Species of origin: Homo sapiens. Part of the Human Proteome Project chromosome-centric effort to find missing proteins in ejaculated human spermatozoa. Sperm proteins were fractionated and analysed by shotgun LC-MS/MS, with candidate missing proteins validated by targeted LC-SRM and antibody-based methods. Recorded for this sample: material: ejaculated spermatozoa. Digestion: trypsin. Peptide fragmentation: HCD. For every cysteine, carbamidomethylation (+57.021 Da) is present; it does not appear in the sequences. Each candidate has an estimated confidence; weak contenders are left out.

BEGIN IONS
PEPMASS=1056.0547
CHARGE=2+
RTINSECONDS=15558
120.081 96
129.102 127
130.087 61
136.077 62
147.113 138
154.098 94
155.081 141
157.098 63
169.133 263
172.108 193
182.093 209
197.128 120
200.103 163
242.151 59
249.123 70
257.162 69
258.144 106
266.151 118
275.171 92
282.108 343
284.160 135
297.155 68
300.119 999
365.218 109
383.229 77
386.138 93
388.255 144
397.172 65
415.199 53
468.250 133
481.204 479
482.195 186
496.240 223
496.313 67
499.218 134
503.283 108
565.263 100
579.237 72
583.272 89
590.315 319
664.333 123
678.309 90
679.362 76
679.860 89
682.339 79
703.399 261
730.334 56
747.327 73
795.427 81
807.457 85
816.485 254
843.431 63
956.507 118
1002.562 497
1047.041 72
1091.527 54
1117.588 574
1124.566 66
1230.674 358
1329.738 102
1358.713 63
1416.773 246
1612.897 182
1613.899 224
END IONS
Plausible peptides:
- QAPSDPVSVLN[+0.9840]WLLSDLQK, 0.99
Mods: deamidation on N11; Molecular formula: C95H151N23O31; Monoisotopic mass: 2110.0946 Da; Matched intensity: 80%; Bond coverage: 15 of 18; Protein match: A-kinase anchor protein 4 (AKAP4, Q5JQC9); Protein's organism: Homo sapiens; Precursor neutral mass: 2110.095 Da
Fragment matches: 129.102 (y1-H2O) | 130.087 (y1-NH3) | 147.113 (y1) | 169.133 (internal-PV-CO) | 172.108 (a2) | 182.093 (b2-H2O) | 197.128 (internal-PV) | 200.103 (b2) | 242.151 (internal-LQ) | 257.162 (y2-H2O) | 258.144 (y2-NH3) | 266.151 (internal-PVS-H2O) | 275.171 (y2) | 282.108 (internal-PSD-H2O) | 284.160 (internal-PVS) | 297.155 (b3) | 300.119 (internal-PSD) | 383.229 (internal-PVSV) | 388.255 (y3) | 397.172 (internal-PSDP) | 415.199 (internal-LN[+0.9840]W) | 481.204 (b5-H2O) | 496.240 (internal-PSDPV) | 496.313 (internal-PVSVL) | 499.218 (b5) | 503.283 (y4) | 579.237 (b6-NH3) | 583.272 (internal-PSDPVS) | 590.315 (y5) | 678.309 (b7-NH3) | 703.399 (y6) | 816.485 (y7) | 956.507 (y17++) | 1002.562 (y8) | 1047.041 (prec-H2O++) | 1091.527 (b11-H2O) | 1117.588 (y9) | 1230.674 (y10) | 1329.738 (y11) | 1416.773 (y12) | 1612.897 (y14) | 1613.899 (y14 M+1)